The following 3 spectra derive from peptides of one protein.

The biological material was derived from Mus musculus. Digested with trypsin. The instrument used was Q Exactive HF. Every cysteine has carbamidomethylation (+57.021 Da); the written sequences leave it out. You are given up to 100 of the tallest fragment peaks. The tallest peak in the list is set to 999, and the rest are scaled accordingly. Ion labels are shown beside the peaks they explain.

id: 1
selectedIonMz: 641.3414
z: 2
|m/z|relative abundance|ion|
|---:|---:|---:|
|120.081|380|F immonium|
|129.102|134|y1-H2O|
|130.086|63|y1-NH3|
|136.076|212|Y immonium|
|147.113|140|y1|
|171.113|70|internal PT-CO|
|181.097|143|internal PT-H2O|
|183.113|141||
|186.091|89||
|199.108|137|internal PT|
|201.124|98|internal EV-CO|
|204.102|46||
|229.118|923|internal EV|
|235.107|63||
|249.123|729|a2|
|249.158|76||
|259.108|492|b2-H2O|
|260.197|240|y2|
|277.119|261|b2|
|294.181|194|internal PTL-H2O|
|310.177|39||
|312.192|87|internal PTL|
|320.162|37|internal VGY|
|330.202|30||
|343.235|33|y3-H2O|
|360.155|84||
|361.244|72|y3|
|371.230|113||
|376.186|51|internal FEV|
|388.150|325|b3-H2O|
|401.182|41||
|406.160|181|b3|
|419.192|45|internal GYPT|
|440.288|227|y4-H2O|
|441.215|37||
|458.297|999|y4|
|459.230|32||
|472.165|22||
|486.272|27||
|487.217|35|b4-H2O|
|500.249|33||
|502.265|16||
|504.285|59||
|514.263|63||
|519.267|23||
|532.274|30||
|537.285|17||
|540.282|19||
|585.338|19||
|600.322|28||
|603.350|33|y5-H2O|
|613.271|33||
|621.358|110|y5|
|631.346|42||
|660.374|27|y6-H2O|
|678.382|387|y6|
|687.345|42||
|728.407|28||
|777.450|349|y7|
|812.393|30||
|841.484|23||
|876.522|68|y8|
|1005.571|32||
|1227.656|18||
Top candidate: EFEVVGYPTLK (0.99)

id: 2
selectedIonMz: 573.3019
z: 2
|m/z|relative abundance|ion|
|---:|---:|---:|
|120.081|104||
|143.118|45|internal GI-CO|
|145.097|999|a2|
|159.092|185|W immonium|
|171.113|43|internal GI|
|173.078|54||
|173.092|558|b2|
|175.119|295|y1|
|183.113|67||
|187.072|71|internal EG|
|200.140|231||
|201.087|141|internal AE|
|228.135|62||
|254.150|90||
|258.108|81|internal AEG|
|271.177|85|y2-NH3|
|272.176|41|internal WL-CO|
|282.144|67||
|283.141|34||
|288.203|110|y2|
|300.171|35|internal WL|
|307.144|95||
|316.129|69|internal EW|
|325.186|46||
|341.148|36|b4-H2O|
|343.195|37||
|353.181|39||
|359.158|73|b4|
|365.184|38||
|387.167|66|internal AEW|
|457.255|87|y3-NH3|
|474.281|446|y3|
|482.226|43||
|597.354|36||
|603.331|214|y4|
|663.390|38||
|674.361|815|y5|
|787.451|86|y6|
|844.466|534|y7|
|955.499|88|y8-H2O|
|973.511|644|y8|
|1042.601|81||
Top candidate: TAEGIAEWLR (0.99)

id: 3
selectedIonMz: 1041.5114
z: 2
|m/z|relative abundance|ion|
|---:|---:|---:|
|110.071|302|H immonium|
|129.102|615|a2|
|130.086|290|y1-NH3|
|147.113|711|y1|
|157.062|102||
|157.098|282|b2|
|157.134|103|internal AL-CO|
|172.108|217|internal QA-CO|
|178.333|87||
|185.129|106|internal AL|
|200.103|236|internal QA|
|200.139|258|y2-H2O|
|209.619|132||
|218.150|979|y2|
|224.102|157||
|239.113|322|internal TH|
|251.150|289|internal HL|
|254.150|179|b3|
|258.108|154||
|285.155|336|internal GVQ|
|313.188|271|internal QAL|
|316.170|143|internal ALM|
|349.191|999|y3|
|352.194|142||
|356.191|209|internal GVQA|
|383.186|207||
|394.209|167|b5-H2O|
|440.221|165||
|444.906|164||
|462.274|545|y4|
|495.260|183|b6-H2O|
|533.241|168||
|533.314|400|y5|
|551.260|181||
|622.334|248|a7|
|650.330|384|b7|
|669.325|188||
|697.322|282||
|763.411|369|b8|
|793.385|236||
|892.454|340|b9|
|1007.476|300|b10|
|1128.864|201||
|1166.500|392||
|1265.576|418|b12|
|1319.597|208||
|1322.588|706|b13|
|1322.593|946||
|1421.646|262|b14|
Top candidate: VGPSATHLEDEEGVQALMAK (0.99)

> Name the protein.
Protein disulfide-isomerase A2 (Pdia2, D3Z6P0).

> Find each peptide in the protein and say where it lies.
EFEVVGYPTLK (114-124), TAEGIAEWLR (142-151), VGPSATHLEDEEGVQALMAK (154-173).

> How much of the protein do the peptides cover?
The protein has 527 residues and they cover 41 of them (8%).